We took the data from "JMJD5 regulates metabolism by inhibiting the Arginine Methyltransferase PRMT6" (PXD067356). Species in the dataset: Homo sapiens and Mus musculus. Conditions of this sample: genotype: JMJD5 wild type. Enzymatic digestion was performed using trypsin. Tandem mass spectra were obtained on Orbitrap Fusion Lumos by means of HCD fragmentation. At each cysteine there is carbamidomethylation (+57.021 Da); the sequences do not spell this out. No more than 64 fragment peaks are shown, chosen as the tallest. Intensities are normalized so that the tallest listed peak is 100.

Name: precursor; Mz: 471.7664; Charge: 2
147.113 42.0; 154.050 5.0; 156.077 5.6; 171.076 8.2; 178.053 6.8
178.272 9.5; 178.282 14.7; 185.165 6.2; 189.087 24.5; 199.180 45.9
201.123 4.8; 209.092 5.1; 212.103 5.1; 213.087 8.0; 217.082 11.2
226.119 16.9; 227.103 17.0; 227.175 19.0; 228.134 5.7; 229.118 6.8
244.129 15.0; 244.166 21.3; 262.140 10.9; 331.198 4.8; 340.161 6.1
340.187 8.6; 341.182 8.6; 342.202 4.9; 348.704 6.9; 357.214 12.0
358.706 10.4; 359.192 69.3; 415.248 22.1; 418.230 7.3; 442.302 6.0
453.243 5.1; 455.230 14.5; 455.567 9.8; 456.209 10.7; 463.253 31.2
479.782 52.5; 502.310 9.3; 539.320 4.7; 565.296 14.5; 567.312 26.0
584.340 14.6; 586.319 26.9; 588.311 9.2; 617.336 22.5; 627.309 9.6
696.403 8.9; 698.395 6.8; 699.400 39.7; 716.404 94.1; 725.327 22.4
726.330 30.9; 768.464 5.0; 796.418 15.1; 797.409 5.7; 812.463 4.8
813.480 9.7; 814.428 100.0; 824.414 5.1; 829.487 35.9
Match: KDIINPDK
Estimated confidence: secure
Other candidates: none
Precursor mass error: +0.1 ppm
Matched intensity: 51%
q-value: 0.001
Observed mass: 941.518 Da
Order not fixed by the main ion series: I4-N5
Ion assignments:
- y1, 147.113
- int. II-CO, 199.180
- int. DI-CO, 201.123
- int. NP, 212.103
- int. PD, 213.087
- b2-H2O, 226.119
- b2-NH3, 227.103
- int. II, 227.175
- int. IN, 228.134
- int. DI, 229.118
- b2, 244.129
- y2, 262.140
- b3-NH3, 340.187
- y3-H2O, 341.182
- int. DII, 342.202
- b3, 357.214
- y3, 359.192
- y4-NH3, 456.209
- prec-NH3^2+, 463.253
- b5-NH3, 567.312
- b5, 584.340
- y5, 586.319
- y6, 699.400
- b7, 796.418
- y7-NH3, 797.409
- y7, 814.428